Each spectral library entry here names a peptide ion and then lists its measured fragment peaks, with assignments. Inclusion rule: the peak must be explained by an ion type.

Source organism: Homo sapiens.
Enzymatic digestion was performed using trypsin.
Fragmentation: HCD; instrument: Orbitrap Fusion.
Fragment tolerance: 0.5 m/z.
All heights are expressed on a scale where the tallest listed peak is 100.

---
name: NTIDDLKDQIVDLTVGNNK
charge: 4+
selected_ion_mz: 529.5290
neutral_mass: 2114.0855
masses: [129.1,188.1,198.0,216.1,261.1,266.2,311.3,375.2,432.3,433.3,522.5,541.2,578.9,614.5,632.4,633.5,654.3,672.4,685.9,745.6,842.5,860.5,861.5,1043.6,1044.6,1156.7,1157.8]
heights: [26,29,8,31,12,12,13,8,100,25,16,7,10,6,41,17,7,7,18,11,9,23,9,30,17,13,10]
assignment: ["y1-H2O+","a2+ or y3++","b2-H2O+","b2+","y2+","y5++","b3-H2O+","y3+","y4+","y4+ iso1","b9++","b5-H2O+","b10++","y6-H2O+","y6+","y6+ iso1","b6-H2O+","b6+","b12++","y7+","b15++ or y8-H2O+","y8+","y8+ iso1","b9+","b9+ iso1","b10+","b10+ iso1"]
Reliability: 0.99

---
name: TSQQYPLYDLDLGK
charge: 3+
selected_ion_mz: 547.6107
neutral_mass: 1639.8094
masses: [129.1,136.1,147.1,317.2,445.2,517.2,545.4,608.4,660.4,661.4,663.3,705.3,823.5,824.6,936.6,1033.6]
heights: [39,100,21,23,33,28,24,43,64,20,15,21,61,34,33,21]
assignment: ["y1-H2O+","imm Y","y1+","y3+ or b3+","b4+","y9++","y5+","b5+","y6+","y6+ iso1","y11++ or b11++","b6+","y7+","y7+ iso1","y8+","y9+"]
Reliability: 0.99